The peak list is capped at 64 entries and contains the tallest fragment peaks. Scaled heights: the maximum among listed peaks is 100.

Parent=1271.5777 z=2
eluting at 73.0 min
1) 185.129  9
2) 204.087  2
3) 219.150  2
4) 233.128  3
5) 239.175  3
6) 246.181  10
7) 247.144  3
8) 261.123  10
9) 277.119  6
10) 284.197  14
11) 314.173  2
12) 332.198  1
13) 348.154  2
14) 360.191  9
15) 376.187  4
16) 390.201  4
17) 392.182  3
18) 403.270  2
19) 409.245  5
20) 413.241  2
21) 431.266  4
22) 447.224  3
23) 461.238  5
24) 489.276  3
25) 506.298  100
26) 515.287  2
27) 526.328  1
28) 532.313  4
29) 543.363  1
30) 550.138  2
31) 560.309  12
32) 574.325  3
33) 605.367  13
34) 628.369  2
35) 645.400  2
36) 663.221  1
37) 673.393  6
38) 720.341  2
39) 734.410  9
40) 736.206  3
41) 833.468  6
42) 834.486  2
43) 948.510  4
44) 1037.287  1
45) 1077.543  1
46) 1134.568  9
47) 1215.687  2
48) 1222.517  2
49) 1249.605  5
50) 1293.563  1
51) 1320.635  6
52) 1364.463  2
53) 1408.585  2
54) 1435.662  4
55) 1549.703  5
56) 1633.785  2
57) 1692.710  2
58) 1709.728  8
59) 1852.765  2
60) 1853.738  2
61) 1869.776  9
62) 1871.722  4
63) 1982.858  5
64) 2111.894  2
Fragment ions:
* 246.18 = y2
* 409.25 = y3
* 506.30 = y4
* 605.37 = y5
* 734.41 = y6
* 948.51 = y8
* 1077.54 = y9
* 1134.57 = y10
* 1249.61 = y11
* 1320.64 = y12
* 1435.66 = y13
* 1549.70 = y14
* 1709.73 = y15
* 1869.78 = y16
* 1982.86 = y17
* 2111.89 = y18
* 185.13 = b2
* 284.20 = b3
* 431.27 = b4
* 560.31 = b5
* 673.39 = b6
* 1222.52 = b10
* 1293.56 = b11
* 1408.59 = b12
* 489.28 = y4-NH3
* 1692.71 = y15-NH3
* 403.27 = a4
* 532.31 = a5
* 645.40 = a6
* 219.15 = VF-CO internal
* 233.13 = PY-CO internal
* 247.14 = VF internal
* 261.12 = PY internal
* 277.12 = FE internal
* 360.19 = VPY internal
* 376.19 = VFE internal
* 390.20 = FEL internal
* 550.14 = C(+57.02)C(+57.02)ND internal
Sequence: ALVFELC(+57.02)C(+57.02)NDADGEDVEVPYVK
Assignment confidence: 99%
Modifications: carbamidomethylation on C7 and carbamidomethylation on C8 | Formula: C110H168N26O39S2 | Explained intensity: 84% | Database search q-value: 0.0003 | Source protein: E1 ubiquitin-activating enzyme (PSYICH_LOCUS677, A0A9P0CED6) | Protein's organism: Psylliodes chrysocephalus | Measured neutral mass: 2541.141 Da | Residues the ladder does not order: A1-L2, D15-V16, V21-K22

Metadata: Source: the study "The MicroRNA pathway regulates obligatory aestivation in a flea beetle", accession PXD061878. Taxon: Psylliodes chrysocephalus. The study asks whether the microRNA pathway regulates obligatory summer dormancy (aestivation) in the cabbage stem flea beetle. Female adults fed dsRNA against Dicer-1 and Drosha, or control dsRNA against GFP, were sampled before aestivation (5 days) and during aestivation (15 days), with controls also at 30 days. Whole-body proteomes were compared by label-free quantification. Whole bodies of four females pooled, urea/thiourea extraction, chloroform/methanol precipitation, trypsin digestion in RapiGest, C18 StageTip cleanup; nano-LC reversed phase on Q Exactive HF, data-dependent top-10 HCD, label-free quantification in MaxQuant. Sample details: material: whole body, adult females (pool of 4). Proteins were cut into peptides with trypsin. Fragmentation | HCD.